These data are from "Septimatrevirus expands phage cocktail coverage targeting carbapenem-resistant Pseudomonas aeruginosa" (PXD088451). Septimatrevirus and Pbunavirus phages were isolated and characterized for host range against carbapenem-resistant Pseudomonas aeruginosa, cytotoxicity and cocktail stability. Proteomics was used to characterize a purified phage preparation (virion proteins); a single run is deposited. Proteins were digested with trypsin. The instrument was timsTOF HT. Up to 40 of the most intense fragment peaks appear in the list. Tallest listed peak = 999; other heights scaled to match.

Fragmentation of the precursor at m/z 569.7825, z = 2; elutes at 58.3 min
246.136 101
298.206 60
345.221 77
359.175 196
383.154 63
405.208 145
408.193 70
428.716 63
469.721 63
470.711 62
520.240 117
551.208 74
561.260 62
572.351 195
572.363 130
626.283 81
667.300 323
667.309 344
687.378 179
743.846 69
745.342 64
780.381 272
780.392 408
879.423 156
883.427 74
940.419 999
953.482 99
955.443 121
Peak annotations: 405.21 y3 +TER, 520.24 y4 +D, 667.31 y5 +F, 780.39 y6 +L, 940.42 y7 +C(cam), 470.71 y7++, 359.18 b3 +VVC(cam), 561.26 prec-NH3++
Rank 1: VVC(cam)LFDTER (confidence 99%)
PTMs: carbamidomethylation on C3; Molecular formula: C49H79N13O16S; Calculated monoisotopic mass: 1137.5488 Da; Precursor error: +1.4 ppm; Backbone bonds with an ion: 5 of 8; Residues whose order the peaks leave open: T7-R9